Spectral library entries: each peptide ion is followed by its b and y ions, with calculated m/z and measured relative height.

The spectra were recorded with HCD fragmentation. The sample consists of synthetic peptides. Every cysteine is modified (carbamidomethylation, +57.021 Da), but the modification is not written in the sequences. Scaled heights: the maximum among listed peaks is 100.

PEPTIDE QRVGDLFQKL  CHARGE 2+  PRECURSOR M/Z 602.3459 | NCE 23
132.1019 : 10 "y1"
260.1969 : 42 "y2"
388.2554 : 9 "y3"
536.7985 : 53 "b9^2"
556.2838 : 23 "b5"
648.4079 : 21 "y5"
669.3679 : 16 "b6"
816.4363 : 43 "b7"
944.4948 : 100 "b8"

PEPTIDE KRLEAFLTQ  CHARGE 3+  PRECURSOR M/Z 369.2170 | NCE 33
147.0764 : 100 "y1"
248.1241 : 12 "y2"
264.1686 : 2 "b4^2"
285.2033 : 5 "b2"
299.6872 : 12 "b5^2"
373.2214 : 45 "b6^2"
398.2874 : 2 "b3"
429.7634 : 5 "b7^2"
480.2873 : 1 "b8^2"
527.3300 : 16 "b4"
598.3671 : 26 "b5"
745.4355 : 46 "b6"
858.5196 : 8 "b7"

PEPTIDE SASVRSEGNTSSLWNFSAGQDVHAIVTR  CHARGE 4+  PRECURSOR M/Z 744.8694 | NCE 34
159.0764 : 43 "b2"
175.1190 : 75 "y1"
276.1666 : 33 "y2"
348.7112 : 24 "y6^2"
375.2350 : 60 "y3"
398.2454 : 19 "y7^2"
444.7121 : 8 "b9^2"
455.7589 : 8 "y8^2"
488.3191 : 49 "y4"
495.2360 : 31 "b10^2"
501.2780 : 15 "b5"
519.7881 : 10 "y9^2"
548.2989 : 63 "y10^2"
559.3562 : 78 "y5"
583.8174 : 53 "y11^2"
627.3335 : 95 "y12^2"
696.4152 : 100 "y6"
700.8677 : 59 "y13^2"
717.3526 : 30 "b7"
731.8497 : 26 "b14^2"
757.8892 : 46 "y14^2"
774.3741 : 20 "b8"
795.4835 : 41 "y7"
850.9288 : 21 "y15^2"
888.4170 : 50 "b9"
910.5105 : 49 "y8"
989.4647 : 18 "b10"
1038.5691 : 15 "y9"
1076.4967 : 15 "b11"
1095.5906 : 51 "y10"
1163.5287 : 36 "b12"
1166.6277 : 30 "y11"
1253.6597 : 48 "y12"
1276.6128 : 50 "b13"

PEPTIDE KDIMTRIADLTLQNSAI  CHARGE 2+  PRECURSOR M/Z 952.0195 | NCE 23
244.1292 : 6 "b2"
404.2140 : 10 "y4"
532.2725 : 16 "y5"
645.3566 : 8 "y6"
686.3868 : 7 "b12^2"
745.4025 : 4 "b6"
746.4043 : 9 "y7"
750.4161 : 25 "b13^2"
807.4376 : 30 "b14^2"
850.9536 : 61 "b15^2"
858.4866 : 6 "b7"
859.4883 : 12 "y8"
886.4722 : 100 "b16^2"
929.5237 : 15 "b8"
1044.5507 : 18 "b9"
1045.5524 : 3 "y10"
1157.6348 : 15 "b10"
1158.6365 : 6 "y11"
1258.6824 : 7 "b11"
1371.7665 : 12 "b12"
1499.8251 : 6 "b13"

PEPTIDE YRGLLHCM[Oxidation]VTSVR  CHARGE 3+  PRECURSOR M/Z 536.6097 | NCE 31
175.1190 : 41 "y1"
274.1874 : 5 "y2"
320.1717 : 6 "b2"
361.2194 : 15 "y3"
370.7137 : 67 "b6^2"
434.7044 : 39 "y7^2"
450.7291 : 65 "b7^2"
462.2671 : 66 "y4"
490.2773 : 14 "b4"
503.2339 : 31 "y8^2"
524.2468 : 44 "b8^2"
559.7759 : 19 "y9^2"
561.3355 : 69 "y5"
573.7810 : 18 "b9^2"
603.3613 : 100 "b5"
624.3048 : 7 "b10^2"
644.8287 : 14 "y11^2"
667.8209 : 10 "b11^2"
708.3709 : 36 "y6"
740.4202 : 69 "b6"
868.4016 : 41 "y7"
900.4509 : 3 "b7"

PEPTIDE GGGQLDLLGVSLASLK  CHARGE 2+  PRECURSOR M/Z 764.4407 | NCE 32
115.0502 : 3 "b2"
147.1128 : 16 "y1"
172.0717 : 10 "b3"
260.1969 : 13 "y2"
300.1302 : 39 "b4"
347.2289 : 33 "y3"
413.2143 : 20 "b5"
418.2660 : 20 "y4"
528.2413 : 16 "b6"
531.3501 : 12 "y5"
618.3821 : 43 "y6"
641.3253 : 21 "b7"
717.4505 : 13 "y7"
754.4094 : 9 "b8"
774.4720 : 100 "y8"
811.4308 : 3 "b9"
887.5560 : 55 "y9"
910.4993 : 3 "b10"
1000.6401 : 28 "y10"
1115.6670 : 55 "y11"
1228.7511 : 25 "y12"

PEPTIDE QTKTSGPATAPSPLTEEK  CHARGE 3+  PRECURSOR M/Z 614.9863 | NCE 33
147.1128 : 15 "y1"
230.1135 : 4 "b2"
276.1554 : 6 "y2"
350.6848 : 7 "b7^2"
358.2085 : 2 "b3"
358.6949 : 14 "y6^2"
386.2034 : 5 "b8^2"
405.1980 : 4 "y3"
436.7273 : 12 "b9^2"
450.7373 : 27 "y8^2"
459.2562 : 4 "b4"
472.2458 : 3 "b10^2"
486.2558 : 4 "y9^2"
506.2457 : 14 "y4"
603.3097 : 36 "b6"
619.3297 : 5 "y5"
700.3624 : 4 "b7"
716.3825 : 58 "y6"
771.3995 : 24 "b8"
784.4017 : 3 "b16^2"
803.4146 : 22 "y7"
872.4472 : 8 "b9"
900.4673 : 100 "y8"
943.4843 : 10 "b10"
971.5044 : 11 "y9"
1072.5521 : 5 "y10"

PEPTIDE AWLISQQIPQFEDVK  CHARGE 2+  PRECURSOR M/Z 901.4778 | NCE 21
147.1128 : 4 "y1"
246.1812 : 4 "y2"
258.1237 : 13 "b2"
361.2082 : 6 "y3"
371.2078 : 31 "b3"
484.2918 : 14 "b4"
490.2508 : 6 "y4"
571.3239 : 5 "b5"
616.3195 : 1 "y10^2"
637.3192 : 5 "y5"
659.8355 : 1 "y11^2"
699.3824 : 5 "b6"
716.3776 : 5 "y12^2"
765.3777 : 1 "y6"
772.9196 : 11 "y13^2"
827.4410 : 18 "b7"
862.4305 : 100 "y7"
865.9592 : 1 "y14^2"
940.5251 : 46 "b8"
975.5146 : 17 "y8"
1037.5779 : 1 "b9"
1103.5731 : 11 "y9"
1165.6365 : 2 "b10"
1231.6317 : 7 "y10"
1312.7048 : 2 "b11"
1318.6637 : 25 "y11"
1431.7478 : 7 "y12"
1441.7474 : 2 "b12"
1544.8319 : 2 "y13"
1556.7744 : 1 "b13"
1655.8428 : 2 "b14"

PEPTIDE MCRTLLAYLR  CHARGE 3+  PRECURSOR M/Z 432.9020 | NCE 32
175.1190 : 54 "y1"
275.1172 : 6 "b4^2"
288.2030 : 22 "y2"
448.1795 : 6 "b3"
451.2664 : 45 "y3"
522.3035 : 100 "y4"
549.2272 : 14 "b4"
583.3292 : 83 "y9^2"
635.3875 : 44 "y5"
662.3113 : 38 "b5"
775.3953 : 6 "b6"

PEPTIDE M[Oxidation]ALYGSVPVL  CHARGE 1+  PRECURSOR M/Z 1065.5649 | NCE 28
219.0798 : 42 "b2"
328.2231 : 67 "y3"
332.1638 : 100 "b3"
427.2915 : 11 "y4"
495.2272 : 42 "b4"
552.2487 : 53 "b5"
639.2807 : 31 "b6"
734.4083 : 7 "y7"
738.3491 : 50 "b7"
835.4019 : 6 "b8"
934.4703 : 10 "b9"

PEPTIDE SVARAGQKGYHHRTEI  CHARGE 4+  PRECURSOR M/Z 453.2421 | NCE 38
132.1019 : 6 "y1"
187.1077 : 14 "b2"
328.1797 : 22 "y5^2"
396.7092 : 30 "y6^2"
414.2459 : 3 "b4"
466.2408 : 4 "y12^3"
478.2408 : 5 "y7^2"
483.5921 : 4 "b13^3"
506.7516 : 14 "y8^2"
518.2933 : 29 "y4"
541.9536 : 100 "y14^3"
570.7991 : 6 "y9^2"
574.9764 : 23 "y15^3"
578.3045 : 6 "b11^2"
655.3522 : 84 "y5"
663.3391 : 4 "y11^2"
670.3631 : 5 "b7"
698.8577 : 9 "y12^2"
775.4084 : 2 "b14^2"
792.4111 : 26 "y6"
955.4744 : 7 "y7"
1012.4959 : 16 "y8"